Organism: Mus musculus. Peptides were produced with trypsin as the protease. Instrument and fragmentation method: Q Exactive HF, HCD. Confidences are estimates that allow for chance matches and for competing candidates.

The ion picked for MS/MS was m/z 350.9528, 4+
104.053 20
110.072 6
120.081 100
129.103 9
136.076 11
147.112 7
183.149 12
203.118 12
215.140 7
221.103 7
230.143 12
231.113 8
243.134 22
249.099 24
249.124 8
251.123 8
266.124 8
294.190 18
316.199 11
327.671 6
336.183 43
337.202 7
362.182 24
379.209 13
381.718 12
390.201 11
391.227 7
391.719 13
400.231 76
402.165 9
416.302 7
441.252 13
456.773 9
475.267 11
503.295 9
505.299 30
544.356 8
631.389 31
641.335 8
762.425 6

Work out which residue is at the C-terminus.
K (lysine).

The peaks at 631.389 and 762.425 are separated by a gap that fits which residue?
The interval measures 131.036 and matches methionine (M), residue mass 131.040.

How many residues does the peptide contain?
Its length is 11 residues.

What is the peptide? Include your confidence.
QHLLFMSQIRK (near certain)

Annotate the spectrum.
120.081	Imm-F
631.389	y5
249.099	b2-NH3
362.182	b3-NH3
104.053	Imm-M
379.209	b3
381.718	y6^2
475.267	b4-NH3
316.199	y5^2
129.103	y1-H2O
544.356	y4
266.124	b2
416.302	y3
147.112	y1
762.425	y6
110.072	Imm-H

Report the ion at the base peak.
The peak at m/z 120.081 is Imm-F: the immonium ion of phenylalanine.

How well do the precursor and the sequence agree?
Calculated m/z 350.9512 implies an error of +4.5 ppm.